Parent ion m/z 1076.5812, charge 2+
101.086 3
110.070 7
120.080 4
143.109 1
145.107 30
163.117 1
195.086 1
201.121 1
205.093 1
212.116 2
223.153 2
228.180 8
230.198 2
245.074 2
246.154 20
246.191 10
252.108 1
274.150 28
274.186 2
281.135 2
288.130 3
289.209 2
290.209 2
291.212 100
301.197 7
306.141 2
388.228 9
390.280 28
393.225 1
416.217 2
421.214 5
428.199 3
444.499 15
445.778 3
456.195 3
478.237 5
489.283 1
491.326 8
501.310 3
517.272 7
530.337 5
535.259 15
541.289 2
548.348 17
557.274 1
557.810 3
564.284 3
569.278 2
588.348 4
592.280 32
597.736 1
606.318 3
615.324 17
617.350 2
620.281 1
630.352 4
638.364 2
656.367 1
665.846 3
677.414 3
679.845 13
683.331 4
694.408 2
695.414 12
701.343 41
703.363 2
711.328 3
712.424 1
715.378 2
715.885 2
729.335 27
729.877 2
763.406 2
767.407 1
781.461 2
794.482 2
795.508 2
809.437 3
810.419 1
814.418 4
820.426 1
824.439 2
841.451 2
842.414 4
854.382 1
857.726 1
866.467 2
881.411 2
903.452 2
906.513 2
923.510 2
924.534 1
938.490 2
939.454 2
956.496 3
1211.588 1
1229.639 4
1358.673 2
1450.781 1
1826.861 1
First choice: [+144.1021]-EFGGGHIK[+144.1021]DEVFGTVK[+144.1021]
P(correct): 0.99
Modified residues: an iTRAQ 4-plex tag on the N-terminus, an iTRAQ 4-plex tag on K8 and an iTRAQ 4-plex tag on K16; Formula: C90[13C]9H154N23[15N]3O27; Calculated mass: 2151.1690 Da; Explained intensity: 77%; Bond coverage: 15 of 15; From protein: Twinfilin-1 (TWF1, Q12792); Residues: 111-126; Organism: Homo sapiens
Explained peaks: 291.212: y1 | 701.343: a6 | 592.280: b5 | 145.107: tag ion | 274.150: b1 | 390.280: y2 | 729.335: b6 | 246.154: a1 | 615.324: b9++ | 548.348: y4 | 535.259: b4 | 679.845: b10++ | 695.414: y5 | 388.228: int(K[+144.1021]D) | 491.326: y3 | 517.272: int(K[+144.1021]DE) | 110.070: immonium H | 530.337: y4-H2O | 478.237: b3 | 421.214: b2 | 842.414: b7 | 120.080: immonium F | 1229.639: b9 | 814.418: a7 | 630.352: int(IK[+144.1021]DE) | 288.130: int(FGT-H2O) | 711.328: b6-H2O | 501.310: int(IK[+144.1021]D) | 564.284: a5 | 606.318: b9-H2O++ | 557.810: b8++ | 274.186: y1-NH3 | 638.364: int(HIK[+144.1021]D) | 794.482: y6 | 245.074: int(DE) | 306.141: int(FGT) | 1358.673: b10 | 252.108: int(GGH) | 195.086: int(GH) | 393.225: a2 | 205.093: int(FG) | 201.121: int(TV)

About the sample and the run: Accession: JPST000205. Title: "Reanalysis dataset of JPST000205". Material from Homo sapiens was analysed. Sample conditions: strain: HCT116; material: cells; health: colorectal cancer; itraq mix: metastatic clone (116, 117) vs non-metastatic parent clone (114, 115). Proteins were cut into peptides with trypsin. Acquired on LTQ Orbitrap Velos.